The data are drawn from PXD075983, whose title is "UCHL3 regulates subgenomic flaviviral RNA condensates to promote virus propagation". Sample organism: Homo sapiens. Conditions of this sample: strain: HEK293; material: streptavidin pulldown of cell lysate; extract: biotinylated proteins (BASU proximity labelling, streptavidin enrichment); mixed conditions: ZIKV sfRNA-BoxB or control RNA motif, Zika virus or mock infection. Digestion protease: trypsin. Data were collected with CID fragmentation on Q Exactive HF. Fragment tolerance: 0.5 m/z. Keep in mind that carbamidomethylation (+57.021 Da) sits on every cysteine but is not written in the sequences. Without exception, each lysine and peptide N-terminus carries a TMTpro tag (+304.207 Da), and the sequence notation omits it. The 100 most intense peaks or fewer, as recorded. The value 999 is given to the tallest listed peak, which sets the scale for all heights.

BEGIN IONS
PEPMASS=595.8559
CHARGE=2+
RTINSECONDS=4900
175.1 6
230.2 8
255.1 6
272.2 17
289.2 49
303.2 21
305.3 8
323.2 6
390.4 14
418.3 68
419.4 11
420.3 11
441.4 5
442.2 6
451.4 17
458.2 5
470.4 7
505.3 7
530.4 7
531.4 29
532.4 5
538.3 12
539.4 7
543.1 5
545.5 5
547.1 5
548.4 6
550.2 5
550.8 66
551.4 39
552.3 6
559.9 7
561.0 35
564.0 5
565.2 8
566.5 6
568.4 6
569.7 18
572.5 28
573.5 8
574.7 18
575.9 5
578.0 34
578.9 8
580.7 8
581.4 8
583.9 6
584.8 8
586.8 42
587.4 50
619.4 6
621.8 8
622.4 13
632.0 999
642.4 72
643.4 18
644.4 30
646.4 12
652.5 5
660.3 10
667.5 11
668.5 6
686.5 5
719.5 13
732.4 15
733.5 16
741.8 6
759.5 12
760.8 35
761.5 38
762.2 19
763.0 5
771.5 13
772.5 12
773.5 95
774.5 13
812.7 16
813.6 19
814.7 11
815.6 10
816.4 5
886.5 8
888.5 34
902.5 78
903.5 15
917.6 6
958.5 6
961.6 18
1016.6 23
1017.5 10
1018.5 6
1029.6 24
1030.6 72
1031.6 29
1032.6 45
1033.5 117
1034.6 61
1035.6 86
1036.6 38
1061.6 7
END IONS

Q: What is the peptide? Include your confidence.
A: ILIEENR, probability 0.85

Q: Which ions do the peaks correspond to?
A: 773.5 is b4 or y6 | 902.5 is b5 | 642.4 is y5-H2O | 289.2 is y2 | 644.4 is b3 | 531.4 is b2 | 1016.6 is b6 | 643.4 is y5-H2O isotope | 903.5 is b5 isotope | 1017.5 is b6 isotope | 532.4 is b2 isotope